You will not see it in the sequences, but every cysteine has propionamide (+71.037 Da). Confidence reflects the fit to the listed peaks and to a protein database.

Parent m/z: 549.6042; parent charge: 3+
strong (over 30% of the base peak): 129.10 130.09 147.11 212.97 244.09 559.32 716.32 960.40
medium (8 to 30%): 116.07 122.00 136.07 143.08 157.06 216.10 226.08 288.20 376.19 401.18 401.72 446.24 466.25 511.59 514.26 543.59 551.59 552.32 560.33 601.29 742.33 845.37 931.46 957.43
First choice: REDLSDEDKLNNAK - almost certain
PTMs: none
Theoretical neutral mass: 1645.7907 Da
Precursor error: +0.0 ppm
Explained intensity: 60%
Backbone bonds with an ion: 9 of 13
From protein: Plastin-1 (PLS1, A6H742)
Organism: Bos taurus
Measured neutral mass: 1645.791 Da
Stretches of unproven order: R1-D3, N11-A13
Labelled peaks:
  129.10 y1-H2O
  130.09 y1-NH3
  147.11 y1
  401.18 b3
  401.72 y7 2+
  446.24 y4
  466.25 y8 2+
  514.26 b4
  543.59 prec-H2O 3+
  559.32 y5
  601.29 b5
  716.32 b6
  742.33 b13-NH3 2+
  845.37 b7
  960.40 b8

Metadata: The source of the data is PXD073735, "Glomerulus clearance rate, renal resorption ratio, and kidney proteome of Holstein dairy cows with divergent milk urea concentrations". Species of origin: Bos taurus. Sample conditions: strain: German Holstein; material: kidney cortex and medulla; medium: total mixed ration, 15% crude protein. The proteins had been digested by trypsin. Spectra were acquired on Q Exactive HF.